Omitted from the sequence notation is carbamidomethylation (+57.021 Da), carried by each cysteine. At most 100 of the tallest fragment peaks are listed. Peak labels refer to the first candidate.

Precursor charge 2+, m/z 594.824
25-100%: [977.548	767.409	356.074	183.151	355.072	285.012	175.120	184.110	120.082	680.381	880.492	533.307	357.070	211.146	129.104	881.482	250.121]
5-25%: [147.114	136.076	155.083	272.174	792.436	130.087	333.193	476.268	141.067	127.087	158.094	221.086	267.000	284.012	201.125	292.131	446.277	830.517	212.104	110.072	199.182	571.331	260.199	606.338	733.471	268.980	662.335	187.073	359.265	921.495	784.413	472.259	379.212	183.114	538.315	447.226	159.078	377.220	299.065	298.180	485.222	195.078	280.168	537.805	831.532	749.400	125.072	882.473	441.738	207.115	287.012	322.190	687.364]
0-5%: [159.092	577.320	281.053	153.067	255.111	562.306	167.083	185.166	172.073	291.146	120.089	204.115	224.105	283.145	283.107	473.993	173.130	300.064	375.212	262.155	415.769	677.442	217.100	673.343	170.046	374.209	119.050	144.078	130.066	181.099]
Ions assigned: 175.120 y1 | 262.155 y2 | 333.193 y3 | 446.277 y4 | 533.307 y5 | 680.381 y6 | 767.409 y7 | 880.492 y8 | 977.548 y9 | 537.805 y10^2 | 212.104 b2 | 158.094 y1-NH3 | 749.400 y7-H2O | 195.078 b2-NH3 | 291.146 b3-H2O | 292.131 b3-NH3 | 184.110 a2 | 280.168 int PLS-H2O | 298.180 int PLS | 120.082 Imm-F
Proposed sequence: NPPLSFSLASR
Confidence in the match: firm
Other candidates: none
Elemental formula: C53H85N15O16 | Calculated mass: 1187.6299 Da | Share of listed intensity explained: 37% | Bonds covered: 10 of 10 | Stretches of unproven order: none

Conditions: Sample species: Homo sapiens. Fragmentation technique: HCD.